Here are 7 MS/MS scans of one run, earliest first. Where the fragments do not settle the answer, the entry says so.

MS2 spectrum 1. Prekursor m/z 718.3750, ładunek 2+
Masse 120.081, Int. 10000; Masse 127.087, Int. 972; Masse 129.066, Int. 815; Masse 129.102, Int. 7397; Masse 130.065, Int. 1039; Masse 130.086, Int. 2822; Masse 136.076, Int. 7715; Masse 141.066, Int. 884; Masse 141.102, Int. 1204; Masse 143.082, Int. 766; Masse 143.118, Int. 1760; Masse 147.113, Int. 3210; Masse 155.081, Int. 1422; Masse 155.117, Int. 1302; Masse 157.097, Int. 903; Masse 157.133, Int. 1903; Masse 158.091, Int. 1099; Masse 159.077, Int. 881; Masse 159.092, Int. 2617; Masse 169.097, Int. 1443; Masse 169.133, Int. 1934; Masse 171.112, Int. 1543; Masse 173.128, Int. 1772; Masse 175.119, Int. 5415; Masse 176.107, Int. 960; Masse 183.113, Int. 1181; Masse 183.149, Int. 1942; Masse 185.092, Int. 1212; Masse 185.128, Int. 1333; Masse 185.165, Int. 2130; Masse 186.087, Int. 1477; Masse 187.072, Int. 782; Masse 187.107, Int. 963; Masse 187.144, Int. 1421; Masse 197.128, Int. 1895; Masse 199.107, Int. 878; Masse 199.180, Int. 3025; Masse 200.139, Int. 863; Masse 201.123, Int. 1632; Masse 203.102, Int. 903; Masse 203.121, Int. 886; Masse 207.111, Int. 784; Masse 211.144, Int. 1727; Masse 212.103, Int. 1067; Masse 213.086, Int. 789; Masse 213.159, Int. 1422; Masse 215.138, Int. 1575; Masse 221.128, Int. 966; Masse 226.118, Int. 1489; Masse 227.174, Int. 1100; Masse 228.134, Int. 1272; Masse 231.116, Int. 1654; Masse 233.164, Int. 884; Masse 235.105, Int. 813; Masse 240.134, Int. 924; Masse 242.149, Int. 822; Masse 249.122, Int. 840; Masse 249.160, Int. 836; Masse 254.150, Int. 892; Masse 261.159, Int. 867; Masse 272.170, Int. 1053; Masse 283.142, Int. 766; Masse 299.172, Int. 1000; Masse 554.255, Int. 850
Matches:
  IIQGIEIDEYSR	toss-up
Ion assignments:
136.076	immonium Y
158.091	y1-17
175.119	y1
199.180	a2
227.174	b2
554.255	y4

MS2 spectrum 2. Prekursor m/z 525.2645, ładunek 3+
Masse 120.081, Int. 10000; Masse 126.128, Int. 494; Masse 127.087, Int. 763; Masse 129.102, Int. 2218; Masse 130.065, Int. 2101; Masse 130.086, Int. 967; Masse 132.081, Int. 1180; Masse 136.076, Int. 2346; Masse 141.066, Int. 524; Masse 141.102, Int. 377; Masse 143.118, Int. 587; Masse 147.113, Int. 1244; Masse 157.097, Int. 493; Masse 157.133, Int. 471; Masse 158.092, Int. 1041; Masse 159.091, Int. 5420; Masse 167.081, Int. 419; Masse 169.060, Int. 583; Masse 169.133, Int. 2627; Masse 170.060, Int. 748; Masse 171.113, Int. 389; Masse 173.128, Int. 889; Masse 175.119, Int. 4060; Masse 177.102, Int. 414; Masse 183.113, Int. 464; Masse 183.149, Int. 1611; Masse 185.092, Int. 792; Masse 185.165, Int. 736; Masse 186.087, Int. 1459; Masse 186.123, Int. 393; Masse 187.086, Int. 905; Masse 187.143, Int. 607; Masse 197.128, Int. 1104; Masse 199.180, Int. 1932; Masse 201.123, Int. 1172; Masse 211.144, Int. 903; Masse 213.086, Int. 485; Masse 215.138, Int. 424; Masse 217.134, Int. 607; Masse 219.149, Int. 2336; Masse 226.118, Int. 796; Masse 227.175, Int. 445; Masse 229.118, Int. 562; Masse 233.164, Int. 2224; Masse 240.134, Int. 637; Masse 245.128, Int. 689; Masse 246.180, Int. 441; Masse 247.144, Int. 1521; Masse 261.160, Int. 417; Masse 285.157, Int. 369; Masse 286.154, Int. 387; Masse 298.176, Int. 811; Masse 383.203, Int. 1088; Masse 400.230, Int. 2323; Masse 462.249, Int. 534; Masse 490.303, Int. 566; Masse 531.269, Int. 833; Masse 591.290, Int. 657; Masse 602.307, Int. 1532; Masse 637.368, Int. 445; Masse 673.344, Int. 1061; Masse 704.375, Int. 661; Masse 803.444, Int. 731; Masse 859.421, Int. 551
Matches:
  ANVETTVWAAMPQR	near certain
Modified residues: none
Elemental formula: C68H108N20O21S
Error: -0.1 ppm
Ion assignments:
158.092	a2
159.091	immonium W
169.060	b2-17
175.119	y1
186.087	b2
285.157	b3
286.154	y2-17
383.203	y3-17
400.230	y3
531.269	y4
602.307	y5
673.344	y6
859.421	y7

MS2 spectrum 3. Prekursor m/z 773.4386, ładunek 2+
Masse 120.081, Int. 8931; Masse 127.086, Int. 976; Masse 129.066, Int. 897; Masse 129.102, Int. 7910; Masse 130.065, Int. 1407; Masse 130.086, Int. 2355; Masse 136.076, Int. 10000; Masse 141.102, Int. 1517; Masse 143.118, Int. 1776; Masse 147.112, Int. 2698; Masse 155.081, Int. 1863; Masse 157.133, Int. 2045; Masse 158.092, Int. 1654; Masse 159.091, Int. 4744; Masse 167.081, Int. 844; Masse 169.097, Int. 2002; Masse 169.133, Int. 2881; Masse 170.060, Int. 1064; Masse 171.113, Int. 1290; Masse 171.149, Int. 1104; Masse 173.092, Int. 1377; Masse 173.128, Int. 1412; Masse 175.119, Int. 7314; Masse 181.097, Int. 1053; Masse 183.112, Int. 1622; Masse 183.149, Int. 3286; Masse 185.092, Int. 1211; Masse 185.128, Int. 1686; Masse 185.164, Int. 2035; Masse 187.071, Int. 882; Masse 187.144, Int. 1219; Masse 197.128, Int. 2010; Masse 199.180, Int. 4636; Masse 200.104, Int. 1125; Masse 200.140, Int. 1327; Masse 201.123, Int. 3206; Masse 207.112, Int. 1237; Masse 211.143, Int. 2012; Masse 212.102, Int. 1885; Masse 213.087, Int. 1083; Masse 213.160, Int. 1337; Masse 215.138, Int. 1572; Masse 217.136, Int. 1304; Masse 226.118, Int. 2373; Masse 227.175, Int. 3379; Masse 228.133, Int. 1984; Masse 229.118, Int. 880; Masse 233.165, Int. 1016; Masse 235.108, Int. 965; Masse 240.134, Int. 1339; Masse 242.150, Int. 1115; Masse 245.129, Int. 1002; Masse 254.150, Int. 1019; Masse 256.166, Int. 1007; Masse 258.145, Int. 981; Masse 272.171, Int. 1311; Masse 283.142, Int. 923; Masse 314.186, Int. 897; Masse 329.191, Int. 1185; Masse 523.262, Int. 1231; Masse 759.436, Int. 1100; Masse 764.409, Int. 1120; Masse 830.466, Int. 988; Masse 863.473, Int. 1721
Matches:
  LLATGNLVQLGYGAR	very likely
Modified residues: none
Elemental formula: C69H116N20O20
Error: -3.1 ppm
Ion assignments:
136.076	immonium Y
158.092	y1-17
175.119	y1
199.180	a2
227.175	b2
523.262	y5
764.409	y7
863.473	y8

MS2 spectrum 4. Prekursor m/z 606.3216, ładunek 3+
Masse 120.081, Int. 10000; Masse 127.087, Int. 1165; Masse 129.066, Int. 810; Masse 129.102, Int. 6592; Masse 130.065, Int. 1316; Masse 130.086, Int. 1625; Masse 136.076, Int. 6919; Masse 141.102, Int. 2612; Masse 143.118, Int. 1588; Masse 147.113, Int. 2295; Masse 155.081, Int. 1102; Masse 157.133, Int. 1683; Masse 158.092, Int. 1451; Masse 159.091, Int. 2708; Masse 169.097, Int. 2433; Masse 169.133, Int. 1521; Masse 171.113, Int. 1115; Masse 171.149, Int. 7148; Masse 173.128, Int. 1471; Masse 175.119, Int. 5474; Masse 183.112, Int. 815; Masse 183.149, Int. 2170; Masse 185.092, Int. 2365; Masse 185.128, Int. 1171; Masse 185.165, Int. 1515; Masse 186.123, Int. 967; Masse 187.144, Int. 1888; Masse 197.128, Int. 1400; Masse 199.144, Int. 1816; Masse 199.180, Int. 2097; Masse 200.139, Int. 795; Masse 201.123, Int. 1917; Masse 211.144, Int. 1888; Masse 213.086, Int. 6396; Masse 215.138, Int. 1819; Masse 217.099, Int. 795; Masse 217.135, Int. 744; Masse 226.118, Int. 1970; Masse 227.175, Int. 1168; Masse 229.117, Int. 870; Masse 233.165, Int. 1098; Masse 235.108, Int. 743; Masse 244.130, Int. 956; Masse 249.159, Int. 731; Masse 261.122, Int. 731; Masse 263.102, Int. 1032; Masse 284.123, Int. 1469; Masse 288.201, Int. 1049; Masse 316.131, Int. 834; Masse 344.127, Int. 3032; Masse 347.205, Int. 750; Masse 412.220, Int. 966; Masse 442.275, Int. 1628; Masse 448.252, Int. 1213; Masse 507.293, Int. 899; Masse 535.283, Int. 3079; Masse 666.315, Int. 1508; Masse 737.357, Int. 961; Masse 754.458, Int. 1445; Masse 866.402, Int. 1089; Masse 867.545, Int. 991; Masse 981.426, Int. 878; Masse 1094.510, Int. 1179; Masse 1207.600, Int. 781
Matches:
  VVPADKLLDEAMSTATR	near certain
Modified residues: none
Elemental formula: C77H133N21O27S
Error: +1.6 ppm
Ion assignments:
158.092	y1-17
171.149	a2
175.119	y1
199.144	b2
284.123	PAD internal
347.205	y3
412.220	PADK internal
448.252	y4
535.283	y5
666.315	y6
737.357	y7
866.402	y8
981.426	y9
1094.510	y10
1207.600	y11

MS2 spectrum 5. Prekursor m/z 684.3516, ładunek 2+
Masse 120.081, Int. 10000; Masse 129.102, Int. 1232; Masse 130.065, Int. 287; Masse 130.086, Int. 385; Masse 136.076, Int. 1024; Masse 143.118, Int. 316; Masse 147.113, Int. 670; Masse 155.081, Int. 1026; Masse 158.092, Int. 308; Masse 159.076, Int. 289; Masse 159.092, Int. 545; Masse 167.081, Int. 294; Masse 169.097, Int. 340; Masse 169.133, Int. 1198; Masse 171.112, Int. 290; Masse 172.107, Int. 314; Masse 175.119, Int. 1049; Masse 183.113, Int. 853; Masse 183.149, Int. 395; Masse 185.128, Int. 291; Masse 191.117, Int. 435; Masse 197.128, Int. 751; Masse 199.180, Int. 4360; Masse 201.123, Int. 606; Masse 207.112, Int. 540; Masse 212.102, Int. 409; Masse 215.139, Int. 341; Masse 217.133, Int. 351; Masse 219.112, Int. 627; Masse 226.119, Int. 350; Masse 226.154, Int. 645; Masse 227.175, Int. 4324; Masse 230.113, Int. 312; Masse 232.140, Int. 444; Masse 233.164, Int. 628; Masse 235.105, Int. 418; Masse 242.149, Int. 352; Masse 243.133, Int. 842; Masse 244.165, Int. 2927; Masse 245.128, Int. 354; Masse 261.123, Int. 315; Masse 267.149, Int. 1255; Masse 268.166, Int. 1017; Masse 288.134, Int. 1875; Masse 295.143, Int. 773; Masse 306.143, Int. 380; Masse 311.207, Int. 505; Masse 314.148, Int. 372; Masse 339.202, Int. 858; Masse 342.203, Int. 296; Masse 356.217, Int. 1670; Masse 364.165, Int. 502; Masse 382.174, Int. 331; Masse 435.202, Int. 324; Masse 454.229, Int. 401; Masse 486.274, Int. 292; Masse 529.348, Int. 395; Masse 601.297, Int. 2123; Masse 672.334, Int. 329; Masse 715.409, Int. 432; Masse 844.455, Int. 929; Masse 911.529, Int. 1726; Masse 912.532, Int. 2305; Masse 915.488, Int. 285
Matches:
  ASFFAPGLAFDPK	near certain
Modified residues: none
Elemental formula: C67H94N14O17
Error: -2.6 ppm
Ion assignments:
120.081	immonium F
129.102	y1-18
130.086	y1-17
147.113	y1
159.076	b2
226.119	APG internal
226.154	y2-18
242.149	GLA internal
244.165	y2
268.166	PGL internal
288.134	b3-18
306.143	b3
339.202	APGL internal
364.165	SFF-18 internal
382.174	SFF internal
435.202	b4-18
601.297	PGLAFD internal
844.455	y8
915.488	y9

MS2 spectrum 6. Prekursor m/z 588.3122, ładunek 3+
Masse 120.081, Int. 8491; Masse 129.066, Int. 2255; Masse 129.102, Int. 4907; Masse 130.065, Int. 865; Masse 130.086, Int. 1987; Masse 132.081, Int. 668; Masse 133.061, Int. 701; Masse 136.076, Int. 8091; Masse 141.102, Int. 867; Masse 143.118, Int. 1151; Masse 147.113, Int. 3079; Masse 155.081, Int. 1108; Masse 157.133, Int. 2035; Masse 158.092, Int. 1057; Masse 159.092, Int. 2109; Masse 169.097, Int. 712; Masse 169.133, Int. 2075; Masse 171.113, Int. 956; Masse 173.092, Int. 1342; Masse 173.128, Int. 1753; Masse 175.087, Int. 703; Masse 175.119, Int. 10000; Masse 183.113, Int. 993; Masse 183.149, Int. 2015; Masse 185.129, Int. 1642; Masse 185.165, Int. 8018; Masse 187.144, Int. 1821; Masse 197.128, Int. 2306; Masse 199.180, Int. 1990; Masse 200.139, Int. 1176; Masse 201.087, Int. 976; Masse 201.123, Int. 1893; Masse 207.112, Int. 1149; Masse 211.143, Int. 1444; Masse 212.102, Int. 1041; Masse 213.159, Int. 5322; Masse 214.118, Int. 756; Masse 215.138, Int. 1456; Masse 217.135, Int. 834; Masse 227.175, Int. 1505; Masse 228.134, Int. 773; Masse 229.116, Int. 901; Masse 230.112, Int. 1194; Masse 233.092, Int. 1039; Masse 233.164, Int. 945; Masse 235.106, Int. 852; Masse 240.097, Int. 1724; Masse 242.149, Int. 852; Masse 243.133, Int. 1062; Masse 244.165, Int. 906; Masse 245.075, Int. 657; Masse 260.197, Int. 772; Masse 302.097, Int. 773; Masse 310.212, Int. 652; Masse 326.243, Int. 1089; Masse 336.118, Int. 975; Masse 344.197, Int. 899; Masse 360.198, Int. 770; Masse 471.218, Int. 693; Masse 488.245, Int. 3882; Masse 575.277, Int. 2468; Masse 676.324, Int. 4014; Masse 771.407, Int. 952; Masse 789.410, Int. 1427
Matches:
  VLLAYGDELLTSPTDR	very likely
Modified residues: none
Elemental formula: C78H127N19O27
Error: -0.1 ppm
Ion assignments:
136.076	immonium Y
158.092	y1-17
175.119	y1
185.165	a2
213.159	b2
302.097	GDE internal
326.243	b3
336.118	YGD internal
471.218	y4-17
488.245	y4
575.277	y5
676.324	y6
789.410	y7

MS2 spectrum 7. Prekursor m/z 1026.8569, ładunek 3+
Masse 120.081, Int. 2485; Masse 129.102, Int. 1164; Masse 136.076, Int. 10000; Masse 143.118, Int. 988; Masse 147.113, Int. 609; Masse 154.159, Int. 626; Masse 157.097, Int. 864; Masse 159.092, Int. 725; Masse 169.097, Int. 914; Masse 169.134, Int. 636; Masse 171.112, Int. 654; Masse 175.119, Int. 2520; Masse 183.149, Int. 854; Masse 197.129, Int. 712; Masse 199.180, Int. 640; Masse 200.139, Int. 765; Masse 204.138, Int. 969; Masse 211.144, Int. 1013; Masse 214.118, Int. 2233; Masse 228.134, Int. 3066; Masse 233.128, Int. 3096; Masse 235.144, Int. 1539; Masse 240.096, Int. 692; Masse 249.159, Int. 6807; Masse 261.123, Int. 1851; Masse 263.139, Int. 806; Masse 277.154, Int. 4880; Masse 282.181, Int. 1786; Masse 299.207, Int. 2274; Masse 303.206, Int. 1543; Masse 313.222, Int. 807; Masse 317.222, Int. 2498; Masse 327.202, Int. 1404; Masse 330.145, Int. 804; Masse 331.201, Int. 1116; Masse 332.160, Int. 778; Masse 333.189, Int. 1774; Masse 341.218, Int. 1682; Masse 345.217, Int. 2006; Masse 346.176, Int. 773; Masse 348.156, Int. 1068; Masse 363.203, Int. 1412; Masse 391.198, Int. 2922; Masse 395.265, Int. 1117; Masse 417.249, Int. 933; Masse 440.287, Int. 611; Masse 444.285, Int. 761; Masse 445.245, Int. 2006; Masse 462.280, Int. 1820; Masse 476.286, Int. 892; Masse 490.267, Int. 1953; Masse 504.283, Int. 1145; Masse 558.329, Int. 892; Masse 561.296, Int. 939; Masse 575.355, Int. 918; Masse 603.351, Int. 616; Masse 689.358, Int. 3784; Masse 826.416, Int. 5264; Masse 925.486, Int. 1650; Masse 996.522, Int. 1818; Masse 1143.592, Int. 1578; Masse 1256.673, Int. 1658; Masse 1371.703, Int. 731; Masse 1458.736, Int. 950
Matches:
  IYVGGLPYSATEQQLSDLFAVHGAVESAR	near certain
Modified residues: none
Elemental formula: C138H212N36O44
Error: +1.0 ppm
Ion assignments:
120.081	immonium F
129.102	VG-28 internal
136.076	immonium Y
143.118	GL-28 internal
157.097	VG internal
171.112	GL internal
175.119	y1
183.149	LP-28 internal
211.144	LP internal
214.118	VGG internal
228.134	GGL internal
233.128	PY-28 internal
235.144	YV-28 internal
249.159	a2
261.123	PY internal
263.139	YV internal
277.154	b2
327.202	VGGL internal
330.145	PYS-18 internal
333.189	y3
348.156	PYS internal
490.267	b5
561.296	y5
575.355	a6
603.351	b6
689.358	y7
826.416	y8
925.486	y9
996.522	y10
1143.592	y11
1256.673	y12
1371.703	y13
1458.736	y14

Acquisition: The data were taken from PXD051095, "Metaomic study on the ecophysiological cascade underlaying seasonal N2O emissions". Long-term metaproteomics, resolved with metagenomes, was combined with ex situ kinetic tests to study the ecophysiology of a nitrous oxide (N2O)-emitting wastewater treatment plant community across seasons. The aim was to find the environmental and operational triggers of nitrification imbalance that lead to N2O emissions. Runs are activated sludge biomass samples collected over time. Bead-beating in TEAB/NaDOC/B-PER, TCA precipitation, urea, DTT/IAA, trypsin digestion, HLB SPE; nanoLC C18 150-min gradient on Q Exactive Plus, DDA top10 HCD. Experimental condition: organism: wastewater treatment plant microbial community; extract: total protein, tryptic peptides. The proteins underwent trypsin digestion. How were the spectra acquired? On Q Exactive Plus, using HCD.